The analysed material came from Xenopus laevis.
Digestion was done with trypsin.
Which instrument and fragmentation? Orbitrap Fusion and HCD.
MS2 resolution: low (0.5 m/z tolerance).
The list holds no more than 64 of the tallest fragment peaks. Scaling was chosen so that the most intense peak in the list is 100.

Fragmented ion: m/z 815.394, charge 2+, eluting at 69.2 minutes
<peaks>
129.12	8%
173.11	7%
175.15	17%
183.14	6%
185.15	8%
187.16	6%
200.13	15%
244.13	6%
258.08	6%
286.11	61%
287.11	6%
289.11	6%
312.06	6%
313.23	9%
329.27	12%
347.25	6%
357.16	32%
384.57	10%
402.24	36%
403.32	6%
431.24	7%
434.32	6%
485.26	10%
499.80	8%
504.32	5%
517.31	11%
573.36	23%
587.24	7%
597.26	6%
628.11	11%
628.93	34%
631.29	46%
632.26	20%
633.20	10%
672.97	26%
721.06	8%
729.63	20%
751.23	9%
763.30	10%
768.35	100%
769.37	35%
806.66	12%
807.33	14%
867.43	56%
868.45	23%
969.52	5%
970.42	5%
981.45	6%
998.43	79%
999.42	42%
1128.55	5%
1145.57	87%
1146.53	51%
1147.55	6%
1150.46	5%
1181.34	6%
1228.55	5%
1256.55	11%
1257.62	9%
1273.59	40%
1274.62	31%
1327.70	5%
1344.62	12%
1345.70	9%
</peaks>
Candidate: GDLAQFMVHNDLNR
Match confidence: near certain, 99%
Chemical formula: C69H108N22O22S
Calculated monoisotopic mass: 1628.7729 Da
Backbone bonds with an ion: 12 of 13
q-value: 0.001
Measured neutral mass: 1628.773 Da
Peptide ends: one end was not made by the enzyme
Order not shown by the fragments: G1-D2
Explained peaks: b2 = 173.11; y1 = 175.15; a3 = 258.08; b3 = 286.11; y2 = 289.11; a4 = 329.27; b4 = 357.16; y3 = 402.24; y3+i = 403.32; y7(2+) = 434.32; b5 = 485.26; y8(2+) = 499.80; y4 = 517.31; y9(2+) = 573.36; y5 = 631.29; b6 = 632.26; b6+i = 633.20; y11(2+) = 672.97; y12(2+) = 729.63; y6-17 = 751.23; b7 = 763.30; y6 = 768.35; y6+i = 769.37; precursor-18(2+) = 806.66; precursor-17(2+) = 807.33; y7 = 867.43; y7+i = 868.45; y8 = 998.43; y9-17 = 1128.55; y9 = 1145.57; y9+i = 1146.53; b11 = 1228.55; y10-17 = 1256.55; y10-17+i = 1257.62; y10 = 1273.59; y10+i = 1274.62; y11-17 = 1327.70; y11 = 1344.62; y11+i = 1345.70